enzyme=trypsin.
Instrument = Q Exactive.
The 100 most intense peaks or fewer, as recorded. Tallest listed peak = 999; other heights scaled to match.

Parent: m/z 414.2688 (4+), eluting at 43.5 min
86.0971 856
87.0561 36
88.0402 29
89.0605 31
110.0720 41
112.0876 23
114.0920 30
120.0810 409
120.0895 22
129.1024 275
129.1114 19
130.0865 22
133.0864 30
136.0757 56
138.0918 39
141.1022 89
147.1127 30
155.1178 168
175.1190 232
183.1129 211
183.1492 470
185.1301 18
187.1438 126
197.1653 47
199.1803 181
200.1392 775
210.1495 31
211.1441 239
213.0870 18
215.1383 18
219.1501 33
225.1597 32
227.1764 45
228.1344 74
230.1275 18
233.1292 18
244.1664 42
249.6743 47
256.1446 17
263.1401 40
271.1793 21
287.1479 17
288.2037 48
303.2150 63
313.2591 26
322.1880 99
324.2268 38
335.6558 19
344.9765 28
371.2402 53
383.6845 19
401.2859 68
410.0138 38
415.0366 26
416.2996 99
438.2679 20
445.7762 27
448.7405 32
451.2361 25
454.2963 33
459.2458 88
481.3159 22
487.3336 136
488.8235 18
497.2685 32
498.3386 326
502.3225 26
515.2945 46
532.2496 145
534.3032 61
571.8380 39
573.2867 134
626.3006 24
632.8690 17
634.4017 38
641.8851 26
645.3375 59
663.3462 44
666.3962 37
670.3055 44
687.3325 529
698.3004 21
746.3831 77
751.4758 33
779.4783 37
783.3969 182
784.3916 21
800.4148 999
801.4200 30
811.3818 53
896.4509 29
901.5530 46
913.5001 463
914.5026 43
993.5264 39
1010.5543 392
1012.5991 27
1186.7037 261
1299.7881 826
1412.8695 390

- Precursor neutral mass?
  1653.046 Da, the result of (m/z minus 1.00728) times 4.

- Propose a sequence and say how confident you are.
  1. KLLLERPGLFAIKR, probability 0.99

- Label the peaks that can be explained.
  175.12 y1 | 303.22 y2 | 416.30 y3 | 487.33 y4 | 634.40 y5 | 901.55 y8 | 1186.70 y10 | 1299.79 y11 | 1412.87 y12 | 200.14 y3-NH3++ | 641.89 y11-NH3++ | 225.16 b2-NH3 | 445.78 b8-NH3++ | 502.32 b9-NH3++ | 410.01 precursor-NH3++++ | 86.10 L/I immonium | 112.09 R-NH3 immonium | 120.08 F immonium
Probable co-eluting peptide: NLPLLNNHFR (3+, m/z 413.23): 228.13 b2 | 322.19 y2 | 438.27 b4 | 459.25 y3 | 573.29 y4 | 687.33 y5 | 800.41 y6 | 913.50 y7 | 1010.55 y8